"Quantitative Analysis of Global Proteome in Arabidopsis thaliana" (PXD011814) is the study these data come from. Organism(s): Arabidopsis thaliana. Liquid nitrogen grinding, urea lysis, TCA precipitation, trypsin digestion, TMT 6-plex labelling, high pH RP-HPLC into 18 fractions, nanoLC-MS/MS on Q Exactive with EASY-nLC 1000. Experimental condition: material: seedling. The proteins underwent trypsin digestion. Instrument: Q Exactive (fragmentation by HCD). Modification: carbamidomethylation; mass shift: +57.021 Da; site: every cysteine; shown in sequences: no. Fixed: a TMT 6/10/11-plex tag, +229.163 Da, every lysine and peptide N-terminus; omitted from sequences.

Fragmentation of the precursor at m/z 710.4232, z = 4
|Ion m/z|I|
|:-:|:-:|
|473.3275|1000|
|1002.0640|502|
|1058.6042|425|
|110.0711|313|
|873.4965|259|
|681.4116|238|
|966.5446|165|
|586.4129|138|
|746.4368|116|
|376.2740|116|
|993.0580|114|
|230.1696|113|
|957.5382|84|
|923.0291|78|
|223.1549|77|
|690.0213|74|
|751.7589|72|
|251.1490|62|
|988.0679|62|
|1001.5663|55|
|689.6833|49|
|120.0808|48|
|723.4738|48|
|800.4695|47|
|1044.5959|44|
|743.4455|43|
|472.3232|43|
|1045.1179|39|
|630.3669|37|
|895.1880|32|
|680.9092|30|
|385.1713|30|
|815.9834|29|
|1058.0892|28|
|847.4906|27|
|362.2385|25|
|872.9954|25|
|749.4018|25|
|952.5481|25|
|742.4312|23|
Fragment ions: {"376.2740": "y1", "473.3275": "y2", "586.4129": "y3", "723.4738": "y4", "362.2385": "y4^2+", "630.3669": "b4", "743.4455": "b5", "800.4695": "b6", "681.4116": "b9^2+", "815.9834": "b12^2+", "873.4965": "b13^2+", "923.0291": "b14^2+", "966.5446": "b15^2+", "1002.0640": "b16^2+", "1058.6042": "b17^2+", "751.7589": "b18^3+", "957.5382": "b15-H2O^2+", "993.0580": "b16-H2O^2+", "223.1549": "internal-IH-CO", "251.1490": "internal-IH", "385.1713": "internal-PTAD", "110.0711": "immonium H", "120.0808": "immonium F", "230.1696": "tag ion"}
Assignment: LEGTIGFGKPTADVSAIHIPK (prob. 99%)
Mods: only the fixed ones | Formula: C122[13C]12H219N28[15N]3O35 | Intensity explained: 85% | Backbone bonds with an ion: 13 of 20 | Order not shown by the fragments: L1-T4, F7-K9, P10-A12